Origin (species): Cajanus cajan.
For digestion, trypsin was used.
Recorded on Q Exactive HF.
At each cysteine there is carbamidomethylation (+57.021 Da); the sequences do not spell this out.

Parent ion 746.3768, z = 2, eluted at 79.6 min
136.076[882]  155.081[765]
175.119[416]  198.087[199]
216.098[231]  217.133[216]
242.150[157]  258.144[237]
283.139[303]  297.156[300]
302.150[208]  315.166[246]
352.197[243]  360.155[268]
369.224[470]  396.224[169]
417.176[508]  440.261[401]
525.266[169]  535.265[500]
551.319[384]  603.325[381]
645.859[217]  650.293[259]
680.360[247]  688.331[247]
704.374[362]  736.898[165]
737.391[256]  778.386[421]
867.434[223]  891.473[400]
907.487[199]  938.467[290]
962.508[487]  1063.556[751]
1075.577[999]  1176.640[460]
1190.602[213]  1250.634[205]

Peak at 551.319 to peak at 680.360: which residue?
Delta = 129.041; match: glutamate (E) (residue mass 129.043).

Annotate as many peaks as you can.
551.319 y4; 680.360 y5 +E; 907.487 y7 +NI; 1075.577 y9 +PA; 1190.602 y10 +D; 155.081 b2 +GP; 302.150 b3 +F; 417.176 b4 +D; 258.144 y2-NH3; 283.139 internal-PAN; 360.155 internal-PFD; 396.224 internal-PANI; 525.266 internal-PANIE; 688.331 internal-PANIEY; 136.076 Y immonium

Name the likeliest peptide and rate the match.
GPFDPANIEYLQK (confidence 99%)

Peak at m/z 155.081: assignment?
You are looking at b2 at m/z 155.081, which corresponds to the first 2 residues (GP), charge 1+.

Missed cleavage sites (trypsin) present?
No missed cleavages.

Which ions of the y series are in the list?
y4, y5, y7, y9 and y10.

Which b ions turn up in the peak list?
b2, b3 and b4.